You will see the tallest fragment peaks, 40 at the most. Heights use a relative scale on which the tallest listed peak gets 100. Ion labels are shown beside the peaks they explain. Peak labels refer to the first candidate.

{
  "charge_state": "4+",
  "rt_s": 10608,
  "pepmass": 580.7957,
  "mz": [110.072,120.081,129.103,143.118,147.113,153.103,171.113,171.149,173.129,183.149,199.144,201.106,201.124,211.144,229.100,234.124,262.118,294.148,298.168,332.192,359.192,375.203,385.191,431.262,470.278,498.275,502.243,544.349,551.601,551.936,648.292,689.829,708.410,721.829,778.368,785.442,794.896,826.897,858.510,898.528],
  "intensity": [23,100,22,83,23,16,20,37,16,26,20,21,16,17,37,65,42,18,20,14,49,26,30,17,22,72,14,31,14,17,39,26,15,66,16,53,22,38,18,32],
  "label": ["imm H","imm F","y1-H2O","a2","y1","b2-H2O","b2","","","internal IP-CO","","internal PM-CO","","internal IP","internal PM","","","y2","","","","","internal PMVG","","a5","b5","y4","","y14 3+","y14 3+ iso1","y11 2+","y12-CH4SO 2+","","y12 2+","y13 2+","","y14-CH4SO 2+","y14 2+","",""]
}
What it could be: {"GIPMVGIPLFADQHDNIAHM[Oxidation]K": 0.90}
Modified residues: oxidation on M20
Molecular formula: C103H162N28O29S2
Calculated monoisotopic mass: 2319.1504 Da
Explained intensity: 62%
Bond coverage: 9 of 20
Measured neutral mass: 2319.154 Da
Order not shown by the fragments: G1-I2, P3-V5, G6-I7, A11-I17, A18-H19

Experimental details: The analysed material came from Homo sapiens. Fragmentation type: HCD.